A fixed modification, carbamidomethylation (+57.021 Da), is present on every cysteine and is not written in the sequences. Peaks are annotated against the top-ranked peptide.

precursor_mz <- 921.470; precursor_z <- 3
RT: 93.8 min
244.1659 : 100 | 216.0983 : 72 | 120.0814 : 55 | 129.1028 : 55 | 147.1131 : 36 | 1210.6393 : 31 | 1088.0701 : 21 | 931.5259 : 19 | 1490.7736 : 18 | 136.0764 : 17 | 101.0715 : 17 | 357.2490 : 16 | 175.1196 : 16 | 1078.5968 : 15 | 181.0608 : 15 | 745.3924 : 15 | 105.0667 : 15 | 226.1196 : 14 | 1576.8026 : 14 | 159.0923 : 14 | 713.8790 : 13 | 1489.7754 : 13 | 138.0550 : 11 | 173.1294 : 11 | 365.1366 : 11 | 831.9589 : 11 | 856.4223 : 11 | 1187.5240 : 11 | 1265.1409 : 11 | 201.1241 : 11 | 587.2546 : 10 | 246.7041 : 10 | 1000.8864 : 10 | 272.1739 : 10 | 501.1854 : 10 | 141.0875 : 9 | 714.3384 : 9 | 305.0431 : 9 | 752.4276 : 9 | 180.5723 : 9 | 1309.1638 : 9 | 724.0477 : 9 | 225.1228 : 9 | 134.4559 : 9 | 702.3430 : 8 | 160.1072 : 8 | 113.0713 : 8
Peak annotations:
y2: 244.1659
b2: 216.0983
immonium F: 120.0814
y1-H2O: 129.1028
y1: 147.1131
y19^2: 1088.0701
y8: 931.5259
y13+i: 1490.7736
immonium Q: 101.0715
y3: 357.2490
y9: 1078.5968
y13^2: 745.3924
y14: 1576.8026
immonium W: 159.0923
y13: 1489.7754
y22-NH3^2: 1265.1409
b5: 587.2546
Candidate: SQQGWLEIDKSPEGQFTQLMTLPK with an M+1 precursor, highly likely
Mods: none
Formula: C123H193N31O39S
Precursor neutral mass: 2761.388 Da (M+1 peak)
Residues whose order the peaks leave open: S1-Q2, Q3-W5, L6-K10, P12-Q15, T17-T21

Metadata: This one is from Homo sapiens. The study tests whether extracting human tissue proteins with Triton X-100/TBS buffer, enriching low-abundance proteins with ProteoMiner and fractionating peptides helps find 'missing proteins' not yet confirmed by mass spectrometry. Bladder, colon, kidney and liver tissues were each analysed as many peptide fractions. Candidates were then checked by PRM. Experimental condition: material: kidney tissue; method: LC-MS/MS, Q Exactive HF. Protease for the digest: trypsin. These are HCD spectra.